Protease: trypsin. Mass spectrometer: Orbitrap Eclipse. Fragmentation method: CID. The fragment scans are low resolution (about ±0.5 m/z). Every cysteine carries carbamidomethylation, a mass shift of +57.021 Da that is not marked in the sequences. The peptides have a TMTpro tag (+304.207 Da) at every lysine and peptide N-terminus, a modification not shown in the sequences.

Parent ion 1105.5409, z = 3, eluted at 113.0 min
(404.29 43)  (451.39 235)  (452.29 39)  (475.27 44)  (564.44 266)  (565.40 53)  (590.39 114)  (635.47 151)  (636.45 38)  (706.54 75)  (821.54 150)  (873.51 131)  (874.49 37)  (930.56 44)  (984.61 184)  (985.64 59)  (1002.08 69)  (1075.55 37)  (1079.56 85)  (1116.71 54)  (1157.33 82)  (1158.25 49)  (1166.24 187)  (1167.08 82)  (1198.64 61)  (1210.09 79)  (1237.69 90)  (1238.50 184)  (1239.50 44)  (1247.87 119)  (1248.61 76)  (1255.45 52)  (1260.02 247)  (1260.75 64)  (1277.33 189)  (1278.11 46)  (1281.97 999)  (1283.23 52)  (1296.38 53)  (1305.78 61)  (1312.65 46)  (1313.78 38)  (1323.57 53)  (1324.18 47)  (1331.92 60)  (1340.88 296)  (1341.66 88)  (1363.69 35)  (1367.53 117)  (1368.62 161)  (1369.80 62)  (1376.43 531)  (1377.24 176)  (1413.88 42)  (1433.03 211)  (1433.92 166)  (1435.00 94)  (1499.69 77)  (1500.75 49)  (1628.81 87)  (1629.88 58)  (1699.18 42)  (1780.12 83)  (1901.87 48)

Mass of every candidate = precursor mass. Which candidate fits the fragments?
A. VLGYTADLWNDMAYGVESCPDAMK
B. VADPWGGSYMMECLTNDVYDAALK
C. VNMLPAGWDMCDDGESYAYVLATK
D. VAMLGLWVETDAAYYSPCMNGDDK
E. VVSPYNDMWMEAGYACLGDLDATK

Choice B, VADPWGGSYMMECLTNDVYDAALK. The b and y ions that match come to 5 for A, 19 for B, 4 for C, 4 for D and 6 for E.

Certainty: high, 99%
Labelled peaks: 404.29 is b1, 451.39 is y1, 452.29 is y1 13C, 475.27 is b2, 564.44 is y2, 565.40 is y2 13C, 590.39 is b3, 635.47 is y3, 636.45 is y3 13C, 706.54 is y4, 821.54 is y5, 873.51 is b5, 874.49 is b5 13C, 930.56 is b6, 984.61 is y6, 985.64 is y6 13C, 1002.08 is b15^2, 1116.71 is b17^2, 1157.33 is b18-H2O^2, 1166.24 is b18^2, 1198.64 is y8, 1237.69 is b9, 1238.50 is b19-H2O^2, 1247.87 is b19^2, 1312.65 is y9, 1313.78 is y9 13C, 1340.88 is b21^2, 1368.62 is b10, 1369.80 is b10 13C, 1376.43 is b22^2, 1413.88 is y10, 1433.03 is b23^2, 1499.69 is b11, 1500.75 is b11 13C, 1628.81 is b12, 1629.88 is b12 13C, 1901.87 is b14